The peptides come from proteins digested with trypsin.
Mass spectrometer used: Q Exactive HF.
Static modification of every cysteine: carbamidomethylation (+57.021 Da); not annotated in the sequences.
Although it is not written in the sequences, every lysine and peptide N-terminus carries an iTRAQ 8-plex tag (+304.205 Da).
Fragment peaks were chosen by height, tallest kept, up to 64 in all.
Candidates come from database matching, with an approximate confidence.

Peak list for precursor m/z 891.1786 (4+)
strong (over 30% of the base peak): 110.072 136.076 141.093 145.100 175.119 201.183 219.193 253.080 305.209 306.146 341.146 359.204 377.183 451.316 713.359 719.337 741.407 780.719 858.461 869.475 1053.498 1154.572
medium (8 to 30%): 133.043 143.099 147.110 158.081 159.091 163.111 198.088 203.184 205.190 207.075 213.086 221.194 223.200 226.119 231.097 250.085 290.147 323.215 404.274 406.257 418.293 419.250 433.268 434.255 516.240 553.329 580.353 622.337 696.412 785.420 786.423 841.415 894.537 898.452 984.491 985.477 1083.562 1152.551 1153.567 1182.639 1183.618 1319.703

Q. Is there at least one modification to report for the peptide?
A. No, none.

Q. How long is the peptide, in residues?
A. 27 amino acid residues.

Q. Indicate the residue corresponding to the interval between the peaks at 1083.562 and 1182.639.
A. The observed gap, 99.077, agrees with the residue mass of valine (V), 99.068.

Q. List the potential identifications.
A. TFCPQDVTEETEICDLHVVDQPWVPSR
Confidence: 0.99

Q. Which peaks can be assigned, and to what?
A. immonium H at 110.072 | immonium C(cam) at 133.043 | immonium W at 159.091 | y1 at 175.119 | internal PQD at 341.146 | y3 at 359.204 | b1 at 406.257 | b2 at 553.329 | b3 at 713.359 | y6 at 741.407 | y7 at 869.475 | y8 at 984.491 | b6 at 1053.498 | y9 at 1083.562 | y10 at 1182.639 | y11 at 1319.703